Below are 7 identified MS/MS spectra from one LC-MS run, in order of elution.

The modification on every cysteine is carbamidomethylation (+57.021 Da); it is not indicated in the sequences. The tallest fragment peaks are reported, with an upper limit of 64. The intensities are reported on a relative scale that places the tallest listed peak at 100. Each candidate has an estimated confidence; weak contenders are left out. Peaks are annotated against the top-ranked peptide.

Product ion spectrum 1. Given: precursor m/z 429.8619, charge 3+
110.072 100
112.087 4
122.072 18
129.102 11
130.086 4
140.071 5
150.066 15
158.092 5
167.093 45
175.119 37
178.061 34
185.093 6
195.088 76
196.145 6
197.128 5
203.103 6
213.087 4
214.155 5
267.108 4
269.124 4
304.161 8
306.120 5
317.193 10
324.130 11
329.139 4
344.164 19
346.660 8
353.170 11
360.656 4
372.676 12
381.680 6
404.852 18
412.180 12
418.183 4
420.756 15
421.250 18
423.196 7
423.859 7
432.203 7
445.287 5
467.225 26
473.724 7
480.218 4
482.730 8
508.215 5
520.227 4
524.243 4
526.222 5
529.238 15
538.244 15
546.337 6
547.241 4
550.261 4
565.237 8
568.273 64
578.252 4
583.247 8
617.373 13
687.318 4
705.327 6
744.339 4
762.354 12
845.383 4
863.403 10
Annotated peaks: 110.072 -> H immonium; 112.087 -> R-NH3 immonium; 158.092 -> y1-NH3+; 167.093 -> a2+; 175.119 -> y1+; 185.093 -> internal TT-H2O; 195.088 -> b2+; 203.103 -> internal TT; 267.108 -> internal HE; 304.161 -> y2+; 306.120 -> b3-H2O+; 324.130 -> b3+; 344.164 -> y5-H2O++; 353.170 -> y5++; 360.656 -> b7++; 372.676 -> y6-H2O++; 381.680 -> y6++; 423.196 -> y7-H2O++; 423.859 -> parent-H2O+++; 432.203 -> y7++; 467.225 -> y3+; 473.724 -> y8-H2O++; 482.730 -> y8++; 508.215 -> b5-H2O+; 526.222 -> b5+; 538.244 -> y9-H2O++; 547.241 -> y9++; 550.261 -> y4-H2O+; 565.237 -> b6-H2O+; 568.273 -> y4+; 583.247 -> b6+; 687.318 -> y5-H2O+; 705.327 -> y5+; 744.339 -> y6-H2O+; 762.354 -> y6+; 845.383 -> y7-H2O+; 863.403 -> y7+
Call: GHETTGHTYER - 0.99
PTMs: none; Calculated monoisotopic mass: 1286.5640 Da; Matched intensity: 69%; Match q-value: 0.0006; Taxon: Homo sapiens

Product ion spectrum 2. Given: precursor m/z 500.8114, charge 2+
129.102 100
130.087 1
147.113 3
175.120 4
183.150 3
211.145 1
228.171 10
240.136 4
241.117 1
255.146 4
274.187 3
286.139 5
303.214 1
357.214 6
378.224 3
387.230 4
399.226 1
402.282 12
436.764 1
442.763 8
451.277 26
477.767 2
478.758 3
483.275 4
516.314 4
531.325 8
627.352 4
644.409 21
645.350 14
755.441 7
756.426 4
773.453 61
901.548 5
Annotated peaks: 129.102 -> y1-H2O+; 130.087 -> y1-NH3+; 147.113 -> y1+; 211.145 -> b2-NH3+; 228.171 -> b2+; 303.214 -> y2+; 357.214 -> b3+; 378.224 -> y6-H2O++; 387.230 -> y6++; 402.282 -> y3+; 442.763 -> y7-NH3++; 451.277 -> y7++; 531.325 -> y4+; 644.409 -> y5+; 755.441 -> y6-H2O+; 756.426 -> y6-NH3+; 773.453 -> y6+; 901.548 -> y7+
Call: VKELEVRK - 0.99
PTMs: none; Calculated monoisotopic mass: 999.6077 Da; Matched intensity: 83%; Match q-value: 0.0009; Taxon: Homo sapiens

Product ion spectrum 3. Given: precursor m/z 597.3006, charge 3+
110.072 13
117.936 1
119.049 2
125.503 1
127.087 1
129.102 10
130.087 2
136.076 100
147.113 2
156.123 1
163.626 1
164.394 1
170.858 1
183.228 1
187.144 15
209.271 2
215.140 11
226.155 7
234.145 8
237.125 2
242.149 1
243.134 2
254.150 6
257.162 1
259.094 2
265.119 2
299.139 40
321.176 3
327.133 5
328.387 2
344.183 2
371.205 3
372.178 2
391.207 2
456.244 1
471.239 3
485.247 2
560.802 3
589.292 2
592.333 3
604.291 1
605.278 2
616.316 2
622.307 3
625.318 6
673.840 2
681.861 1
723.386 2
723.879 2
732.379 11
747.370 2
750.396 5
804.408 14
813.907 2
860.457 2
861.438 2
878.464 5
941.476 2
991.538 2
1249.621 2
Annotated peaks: 110.072 -> H immonium; 129.102 -> y1-H2O+; 130.087 -> y1-NH3+; 136.076 -> Y immonium; 147.113 -> y1+; 187.144 -> internal TL-CO; 215.140 -> internal TL; 234.145 -> y2+; 237.125 -> internal YT-CO; 242.149 -> internal IQ; 243.134 -> internal LE; 257.162 -> internal QK; 259.094 -> internal EE; 265.119 -> internal YT; 299.139 -> a2+; 327.133 -> b2+; 344.183 -> internal TLE; 371.205 -> y3+; 372.178 -> internal LEE; 485.247 -> y4+; 560.802 -> y9++; 604.291 -> y5-H2O+; 605.278 -> y5-NH3+; 616.316 -> y10-H2O++; 622.307 -> y5+; 625.318 -> y10++; 681.861 -> y11++; 723.386 -> y12-H2O++; 723.879 -> y12-NH3++; 732.379 -> y12++; 750.396 -> y6+; 813.907 -> y13++; 860.457 -> y7-H2O+; 861.438 -> y7-NH3+; 878.464 -> y7+; 991.538 -> y8+; 1249.621 -> y10+
Call: YYTLEEIQKHNHSK - 0.99
PTMs: none; Calculated monoisotopic mass: 1788.8795 Da; Matched intensity: 82%; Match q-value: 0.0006; Taxon: Homo sapiens

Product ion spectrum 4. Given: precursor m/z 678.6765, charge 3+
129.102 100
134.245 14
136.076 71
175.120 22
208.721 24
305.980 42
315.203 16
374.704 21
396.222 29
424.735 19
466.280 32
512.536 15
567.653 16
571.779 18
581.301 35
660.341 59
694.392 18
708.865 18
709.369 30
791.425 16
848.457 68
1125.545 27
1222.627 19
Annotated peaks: 136.076 -> Y immonium; 175.120 -> y1+; 396.222 -> y6++; 424.735 -> y7++; 466.280 -> y3+; 581.301 -> y4+; 660.341 -> y12++; 694.392 -> y5+; 708.865 -> y13++; 709.369 -> y13++ iso1; 791.425 -> y6+; 848.457 -> y7+; 1222.627 -> y11+
Call: VKQDM(ox)PPPGGYGPIDYKR - 0.98
PTMs: oxidation on M5; Calculated monoisotopic mass: 2033.0040 Da; Matched intensity: 60%; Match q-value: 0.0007; Taxon: Homo sapiens

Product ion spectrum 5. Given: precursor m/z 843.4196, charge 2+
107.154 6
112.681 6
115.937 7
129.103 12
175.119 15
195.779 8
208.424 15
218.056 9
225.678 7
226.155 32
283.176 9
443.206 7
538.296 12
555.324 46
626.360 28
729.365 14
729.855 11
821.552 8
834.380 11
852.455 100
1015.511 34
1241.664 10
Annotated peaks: 175.119 -> y1+; 226.155 -> internal PK; 283.176 -> internal GPK; 443.206 -> internal CGPK; 538.296 -> y5-NH3+; 555.324 -> y5+; 626.360 -> y6+; 729.365 -> y13++; 834.380 -> b7+; 852.455 -> y8+; 1015.511 -> y9+
Call: VECGPKYPEAPPSVR - 0.90
PTMs: only the fixed ones; Calculated monoisotopic mass: 1684.8243 Da; Matched intensity: 76%; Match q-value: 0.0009; Taxon: Homo sapiens

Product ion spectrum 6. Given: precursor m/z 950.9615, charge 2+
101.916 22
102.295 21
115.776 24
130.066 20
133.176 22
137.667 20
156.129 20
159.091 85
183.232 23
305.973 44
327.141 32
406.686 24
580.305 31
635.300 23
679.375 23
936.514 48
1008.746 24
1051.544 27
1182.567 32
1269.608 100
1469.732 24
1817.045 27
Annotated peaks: 159.091 -> W immonium; 327.141 -> b3-H2O+; 580.305 -> y4+; 635.300 -> y10++; 679.375 -> y5+; 936.514 -> y7+; 1051.544 -> y8+; 1182.567 -> y9+; 1269.608 -> y10+; 1469.732 -> y12+
Call: ASWSSLSMDEKVELYR - 0.90
PTMs: none; Calculated monoisotopic mass: 1899.9037 Da; Matched intensity: 59%; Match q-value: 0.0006; Taxon: Homo sapiens

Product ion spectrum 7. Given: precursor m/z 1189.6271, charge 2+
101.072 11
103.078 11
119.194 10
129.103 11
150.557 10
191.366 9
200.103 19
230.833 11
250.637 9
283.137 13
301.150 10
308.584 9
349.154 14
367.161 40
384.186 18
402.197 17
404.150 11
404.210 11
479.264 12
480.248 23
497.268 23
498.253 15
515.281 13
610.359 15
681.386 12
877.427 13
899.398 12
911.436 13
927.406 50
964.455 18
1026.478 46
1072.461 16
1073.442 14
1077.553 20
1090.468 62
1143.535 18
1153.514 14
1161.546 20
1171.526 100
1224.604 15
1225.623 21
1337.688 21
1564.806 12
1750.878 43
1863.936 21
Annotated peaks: 101.072 -> a1+; 200.103 -> b2+; 283.137 -> b3-H2O+; 301.150 -> b3+; 384.186 -> b4-H2O+; 402.197 -> b4+; 497.268 -> b5-H2O+; 498.253 -> b5-NH3+; 515.281 -> b5+; 610.359 -> b6-H2O+; 681.386 -> b7-H2O+; 877.427 -> y7+; 911.436 -> b9-NH3+; 964.455 -> y8+; 1224.604 -> y10+; 1337.688 -> y11+; 1564.806 -> y13+; 1750.878 -> y15+
Call: QATTIIADNIIFLSDQTKEKE - 0.99
PTMs: none; Calculated monoisotopic mass: 2377.2377 Da; Matched intensity: 33%; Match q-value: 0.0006; Taxon: Homo sapiens

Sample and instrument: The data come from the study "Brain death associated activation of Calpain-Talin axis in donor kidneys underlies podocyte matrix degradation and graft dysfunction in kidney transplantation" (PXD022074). The sample under study is from Homo sapiens. Sample conditions: run type: fraction series; material: kidney cortex biopsy, pooled; fraction: gel slice 22. Protease for the digest: trypsin. The experiment used Q Exactive HF as its mass spectrometer.